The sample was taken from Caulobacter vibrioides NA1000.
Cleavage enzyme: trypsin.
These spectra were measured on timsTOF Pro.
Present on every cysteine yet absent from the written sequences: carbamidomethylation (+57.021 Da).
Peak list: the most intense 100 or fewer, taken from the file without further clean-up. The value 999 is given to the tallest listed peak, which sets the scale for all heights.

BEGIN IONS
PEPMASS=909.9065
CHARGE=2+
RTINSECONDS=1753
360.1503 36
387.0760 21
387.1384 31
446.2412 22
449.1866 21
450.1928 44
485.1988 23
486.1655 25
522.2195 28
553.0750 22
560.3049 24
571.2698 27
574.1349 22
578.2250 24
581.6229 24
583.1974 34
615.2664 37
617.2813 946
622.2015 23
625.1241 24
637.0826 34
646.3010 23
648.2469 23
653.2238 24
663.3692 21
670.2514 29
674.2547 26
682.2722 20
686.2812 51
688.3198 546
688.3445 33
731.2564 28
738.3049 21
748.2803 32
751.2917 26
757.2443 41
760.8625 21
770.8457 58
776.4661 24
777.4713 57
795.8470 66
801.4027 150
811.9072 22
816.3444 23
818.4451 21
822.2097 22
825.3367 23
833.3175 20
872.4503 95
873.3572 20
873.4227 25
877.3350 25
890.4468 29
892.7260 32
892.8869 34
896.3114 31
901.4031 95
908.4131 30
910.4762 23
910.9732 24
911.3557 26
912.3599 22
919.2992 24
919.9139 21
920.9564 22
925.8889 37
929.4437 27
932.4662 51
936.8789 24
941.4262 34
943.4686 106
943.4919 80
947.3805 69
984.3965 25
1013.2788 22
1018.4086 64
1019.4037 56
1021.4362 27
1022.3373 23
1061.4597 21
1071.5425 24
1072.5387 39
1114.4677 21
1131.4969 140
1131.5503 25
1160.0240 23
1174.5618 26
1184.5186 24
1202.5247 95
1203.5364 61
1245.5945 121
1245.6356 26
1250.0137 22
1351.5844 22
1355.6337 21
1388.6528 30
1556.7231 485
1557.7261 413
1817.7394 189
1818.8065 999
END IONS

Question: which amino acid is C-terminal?
Arginine [R].

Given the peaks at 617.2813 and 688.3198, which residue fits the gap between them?
The peaks are 71.0385 apart, matching alanine (A) with residue mass 71.0371.

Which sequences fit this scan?
FDPDGDTQAALAPACNR
P(correct): 99%
Lower-ranked matches: none close

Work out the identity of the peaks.
360.1503,b3
449.1866,y3
617.2813,y5
688.3198,y6
748.2803,b7
801.4027,y7
872.4503,y8
901.4031,precursor-NH3++
943.4686,y9
947.3805,b9
1018.4086,b10
1019.4037,b10 iso1
1071.5425,y10
1114.4677,b11-NH3
1131.4969,b11
1184.5186,b12-H2O
1202.5247,b12
1203.5364,b12 iso1
1556.7231,y15
1557.7261,y15 iso1
1818.8065,precursor

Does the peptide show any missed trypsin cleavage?
No site was missed.

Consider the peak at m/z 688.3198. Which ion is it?
The ion y6 gives the peak at m/z 688.3198; it corresponds to the last 6 residues (APACNR), charge 1+.